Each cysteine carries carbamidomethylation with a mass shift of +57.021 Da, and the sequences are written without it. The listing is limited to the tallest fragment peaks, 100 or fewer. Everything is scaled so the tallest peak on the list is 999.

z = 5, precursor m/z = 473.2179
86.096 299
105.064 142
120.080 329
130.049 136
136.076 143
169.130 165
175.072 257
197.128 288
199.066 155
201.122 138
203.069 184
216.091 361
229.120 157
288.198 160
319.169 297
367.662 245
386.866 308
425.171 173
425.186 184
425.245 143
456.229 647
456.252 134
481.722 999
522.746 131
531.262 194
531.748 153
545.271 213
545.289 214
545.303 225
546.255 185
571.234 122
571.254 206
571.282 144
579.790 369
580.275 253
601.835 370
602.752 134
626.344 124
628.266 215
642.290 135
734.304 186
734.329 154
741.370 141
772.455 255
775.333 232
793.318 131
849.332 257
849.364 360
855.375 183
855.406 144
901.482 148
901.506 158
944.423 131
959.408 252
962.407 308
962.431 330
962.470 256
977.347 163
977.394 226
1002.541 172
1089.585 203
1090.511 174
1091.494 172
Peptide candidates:
#1 DSFDDRGPSLNPVLDYDHGSR - near certain, 99%
Theoretical neutral mass: 2361.0622 Da
Precursor mass error: -3.8 ppm
Share of listed intensity explained: 46%
Backbone bonds with an ion: 11 of 20
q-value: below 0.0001
Taxon: Homo sapiens
Matched peaks: 86.096 immonium L/I | 120.080 immonium F | 136.076 immonium Y | 175.072 a2 | 197.128 int(PV) | 201.122 int(SL) | 203.069 b2 | 229.120 int(LD) | 319.169 y3 | 367.662 y6 2+ | 425.171 y7 2+ | 456.229 y4 | 481.722 y8 2+ | 522.746 y9-NH3 2+ | 531.262 y9 2+ | 571.254 y5 | 579.790 y10 2+ | 642.290 b12-H2O 2+ | 734.329 y6 | 793.318 b7 | 849.364 y7 | 944.423 y8-H2O | 962.431 y8 | 977.394 b9

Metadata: Taxon: Homo sapiens. Sample conditions: strain: 414C2 induced pluripotent stem cell line; material: cells. The digesting enzyme was trypsin. MS instrument: TripleTOF 5600.